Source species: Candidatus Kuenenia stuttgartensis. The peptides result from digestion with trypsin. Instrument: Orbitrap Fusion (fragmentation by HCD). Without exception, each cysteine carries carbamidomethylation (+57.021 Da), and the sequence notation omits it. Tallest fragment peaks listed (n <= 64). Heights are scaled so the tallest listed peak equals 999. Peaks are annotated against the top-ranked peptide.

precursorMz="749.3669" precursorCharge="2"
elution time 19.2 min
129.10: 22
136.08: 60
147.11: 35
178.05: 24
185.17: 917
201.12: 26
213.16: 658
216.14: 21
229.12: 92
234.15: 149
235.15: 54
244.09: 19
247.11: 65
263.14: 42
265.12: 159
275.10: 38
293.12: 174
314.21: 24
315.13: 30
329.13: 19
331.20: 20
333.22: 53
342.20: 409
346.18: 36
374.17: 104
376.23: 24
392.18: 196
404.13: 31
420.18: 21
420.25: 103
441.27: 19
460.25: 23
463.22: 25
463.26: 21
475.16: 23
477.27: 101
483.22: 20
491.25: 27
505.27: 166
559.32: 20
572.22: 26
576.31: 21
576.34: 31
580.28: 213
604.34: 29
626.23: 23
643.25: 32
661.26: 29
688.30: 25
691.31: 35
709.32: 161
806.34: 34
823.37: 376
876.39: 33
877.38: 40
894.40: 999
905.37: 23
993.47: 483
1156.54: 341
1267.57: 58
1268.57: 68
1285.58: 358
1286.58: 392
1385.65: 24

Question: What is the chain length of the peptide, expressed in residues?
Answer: Number of residues: 13.

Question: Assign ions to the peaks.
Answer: 147.11 = y1 +K; 234.15 = y2 +S; 333.22 = y3 +V; 420.25 = y4 +S; 580.28 = y5 +C; 709.32 = y6 +E; 823.37 = y7 +N; 894.40 = y8 +A; 993.47 = y9 +V; 1156.54 = y10 +Y; 1285.58 = y11 +E; 213.16 = b2 +LV; 342.20 = b3 +E; 505.27 = b4 +Y; 604.34 = b5 +V; 129.10 = y1-H2O; 216.14 = y2-H2O; 691.31 = y6-H2O; 806.34 = y7-NH3; 876.39 = y8-H2O; 877.38 = y8-NH3; 1267.57 = y11-H2O; 185.17 = a2; 314.21 = a3; 477.27 = a4; 576.34 = a5; 201.12 = internal-VE-CO; 229.12 = internal-VE; 235.15 = internal-YV-CO; 244.09 = internal-NE; 263.14 = internal-YV; 265.12 = internal-EY-CO; 275.10 = internal-EY-H2O; 293.12 = internal-EY; 315.13 = internal-ANE; 374.17 = internal-VEY-H2O; 392.18 = internal-VEY; 404.13 = internal-NEC; 463.22 = internal-EYVA; 475.16 = internal-ANEC; 491.25 = internal-VEYV; 136.08 = Imm-Y; 1268.57 = y11-H2O isotope; 1286.58 = y11 isotope

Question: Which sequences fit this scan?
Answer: LVEYVANECSVSK (very high)

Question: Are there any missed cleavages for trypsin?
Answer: No.

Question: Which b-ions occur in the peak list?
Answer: b2, b3, b4 and b5.

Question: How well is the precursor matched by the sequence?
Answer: Taking 749.3663 as the calculated m/z, the error equals +0.8 ppm.